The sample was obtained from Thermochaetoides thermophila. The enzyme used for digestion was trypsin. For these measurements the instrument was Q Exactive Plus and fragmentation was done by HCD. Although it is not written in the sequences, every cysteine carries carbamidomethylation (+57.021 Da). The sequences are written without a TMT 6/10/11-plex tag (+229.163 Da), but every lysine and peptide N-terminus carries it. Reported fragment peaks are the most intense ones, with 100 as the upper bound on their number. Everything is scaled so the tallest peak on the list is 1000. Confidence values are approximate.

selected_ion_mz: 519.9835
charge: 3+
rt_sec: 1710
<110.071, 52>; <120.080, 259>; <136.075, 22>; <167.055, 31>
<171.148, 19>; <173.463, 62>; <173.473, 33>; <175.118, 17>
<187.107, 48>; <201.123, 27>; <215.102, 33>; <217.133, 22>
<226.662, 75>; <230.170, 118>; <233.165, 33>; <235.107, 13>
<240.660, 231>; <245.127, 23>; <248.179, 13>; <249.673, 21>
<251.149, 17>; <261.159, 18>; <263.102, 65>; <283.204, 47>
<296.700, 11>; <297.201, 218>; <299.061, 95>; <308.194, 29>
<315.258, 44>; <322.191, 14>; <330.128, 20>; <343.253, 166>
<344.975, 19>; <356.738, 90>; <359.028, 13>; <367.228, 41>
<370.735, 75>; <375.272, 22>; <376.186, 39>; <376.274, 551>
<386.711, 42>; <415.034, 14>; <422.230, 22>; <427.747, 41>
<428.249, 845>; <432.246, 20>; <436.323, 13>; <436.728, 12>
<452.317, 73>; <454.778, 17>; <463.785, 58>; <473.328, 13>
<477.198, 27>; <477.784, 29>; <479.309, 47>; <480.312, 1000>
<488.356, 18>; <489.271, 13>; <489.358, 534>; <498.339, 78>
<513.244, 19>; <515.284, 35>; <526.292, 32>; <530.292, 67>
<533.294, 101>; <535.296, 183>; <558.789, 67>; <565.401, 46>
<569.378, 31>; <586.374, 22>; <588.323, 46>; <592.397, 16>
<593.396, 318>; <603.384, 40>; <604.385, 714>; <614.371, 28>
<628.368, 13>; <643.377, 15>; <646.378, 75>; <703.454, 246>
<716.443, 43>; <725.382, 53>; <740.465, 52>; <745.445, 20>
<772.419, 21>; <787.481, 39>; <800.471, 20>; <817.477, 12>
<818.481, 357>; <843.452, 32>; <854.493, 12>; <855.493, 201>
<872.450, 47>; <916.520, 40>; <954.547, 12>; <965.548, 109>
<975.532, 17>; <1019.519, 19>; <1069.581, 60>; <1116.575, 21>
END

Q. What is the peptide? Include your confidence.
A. IHLFDVDIK [confident, 99%]

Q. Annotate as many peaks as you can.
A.
- 110.071: H immonium
- 120.080: F immonium
- 187.107: int. DV-CO
- 215.102: int. DV
- 230.170: intact tag
- 233.165: int. LF-CO
- 235.107: int. FD-CO
- 240.660: b2++
- 251.149: int. HL
- 261.159: int. LF
- 263.102: int. FD
- 297.201: b3++
- 315.258: a1
- 330.128: int. DVD
- 343.253: b1
- 370.735: b4++
- 376.186: int. LFD
- 376.274: y1
- 428.249: b5++
- 452.317: a2
- 477.198: int. FDVD
- 477.784: b6++
- 480.312: b2
- 489.358: y2
- 513.244: int. HLFD
- 526.292: b7-H2O++
- 535.296: b7++
- 565.401: a3
- 586.374: y3-H2O
- 593.396: b3
- 604.385: y3
- 703.454: y4
- 740.465: b4
- 800.471: y5-H2O
- 818.481: y5
- 855.493: b5
- 965.548: y6
- 1069.581: b7
Probable second peptide in the scan: MATIVVDPFFHHYIR, 4+, precursor 519.53. Ions: y1 175.118, b2 432.246, b3 533.294, y4 588.323, b4 646.378, y5 725.382, b5 745.445, y6 872.450, y7 1019.519, y8 1116.575